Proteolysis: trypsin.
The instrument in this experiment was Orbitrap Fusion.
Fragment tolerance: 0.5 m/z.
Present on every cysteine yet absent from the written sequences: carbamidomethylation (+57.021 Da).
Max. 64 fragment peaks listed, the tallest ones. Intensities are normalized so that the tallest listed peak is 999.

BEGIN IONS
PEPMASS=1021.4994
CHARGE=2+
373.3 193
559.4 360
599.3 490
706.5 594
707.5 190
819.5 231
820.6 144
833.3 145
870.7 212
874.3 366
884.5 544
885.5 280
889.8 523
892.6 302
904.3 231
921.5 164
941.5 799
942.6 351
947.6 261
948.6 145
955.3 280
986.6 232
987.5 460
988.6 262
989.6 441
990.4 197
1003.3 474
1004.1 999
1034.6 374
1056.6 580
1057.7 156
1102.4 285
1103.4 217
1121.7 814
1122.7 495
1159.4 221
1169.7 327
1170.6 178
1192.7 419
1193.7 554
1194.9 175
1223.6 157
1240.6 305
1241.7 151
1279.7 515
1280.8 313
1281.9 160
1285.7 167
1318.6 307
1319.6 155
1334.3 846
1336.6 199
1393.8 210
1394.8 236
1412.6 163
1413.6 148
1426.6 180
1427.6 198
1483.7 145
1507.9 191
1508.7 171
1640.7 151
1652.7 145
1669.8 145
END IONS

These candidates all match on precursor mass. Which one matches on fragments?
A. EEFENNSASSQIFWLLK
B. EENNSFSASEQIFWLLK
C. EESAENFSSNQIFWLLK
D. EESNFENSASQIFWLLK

A fits best.

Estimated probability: 99%
Matched peaks: y3 (373.3) | y4 (559.4) | y5 (706.5) | y6 (819.5) | y7 (947.6) | y8 (1034.6) | y9 (1121.7) | y10 (1192.7) | y11 (1279.7) | y12 (1393.8) | y13 (1507.9) | y15 2+ (892.6) | b8 (921.5) | b11 (1223.6) | b12 (1336.6) | b13 (1483.7) | b14 (1669.8) | b7-NH3 (833.3) | b8-NH3 (904.3) | b9-H2O (990.4) | b12-H2O (1318.6) | b14-NH3 (1652.7) | y5 13C (707.5) | y6 13C (820.6) | y7 13C (948.6) | y9 13C (1122.7) | y11 13C (1280.8) | y13 13C (1508.7)